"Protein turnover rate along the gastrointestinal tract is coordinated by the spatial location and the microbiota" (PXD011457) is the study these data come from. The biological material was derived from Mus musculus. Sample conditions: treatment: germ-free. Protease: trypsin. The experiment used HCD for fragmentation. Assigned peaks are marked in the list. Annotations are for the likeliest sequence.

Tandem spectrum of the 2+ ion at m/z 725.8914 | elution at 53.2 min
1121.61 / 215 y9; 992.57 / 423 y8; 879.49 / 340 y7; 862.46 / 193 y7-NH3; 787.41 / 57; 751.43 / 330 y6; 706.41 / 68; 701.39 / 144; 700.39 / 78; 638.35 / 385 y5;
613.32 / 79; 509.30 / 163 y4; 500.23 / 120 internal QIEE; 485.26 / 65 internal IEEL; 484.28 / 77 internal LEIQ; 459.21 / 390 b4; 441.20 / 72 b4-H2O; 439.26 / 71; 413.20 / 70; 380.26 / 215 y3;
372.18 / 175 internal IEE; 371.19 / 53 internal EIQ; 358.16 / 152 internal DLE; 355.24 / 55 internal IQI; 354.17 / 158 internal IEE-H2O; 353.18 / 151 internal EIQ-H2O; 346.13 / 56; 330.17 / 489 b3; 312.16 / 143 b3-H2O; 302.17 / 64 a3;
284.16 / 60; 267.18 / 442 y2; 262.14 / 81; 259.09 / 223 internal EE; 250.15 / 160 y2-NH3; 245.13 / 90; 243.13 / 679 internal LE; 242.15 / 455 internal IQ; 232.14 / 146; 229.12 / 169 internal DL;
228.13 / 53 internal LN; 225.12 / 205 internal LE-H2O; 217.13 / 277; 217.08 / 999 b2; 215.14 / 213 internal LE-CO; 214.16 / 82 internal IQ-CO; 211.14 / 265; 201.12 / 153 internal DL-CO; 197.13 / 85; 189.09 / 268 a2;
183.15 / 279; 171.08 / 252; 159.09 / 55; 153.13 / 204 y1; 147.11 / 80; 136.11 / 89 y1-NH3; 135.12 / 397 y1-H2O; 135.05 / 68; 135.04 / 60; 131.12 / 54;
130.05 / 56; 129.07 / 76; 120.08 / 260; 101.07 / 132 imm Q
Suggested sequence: TDLEIQIEELNK(+6.02)
Conf.: near certain
Modifications: a heavy SILAC label on K12 | Bonds covered: 10 of 11 | Protein's organism: Mus musculus | Observed mass: 1449.768 Da | Residues the ladder does not order: T1-D2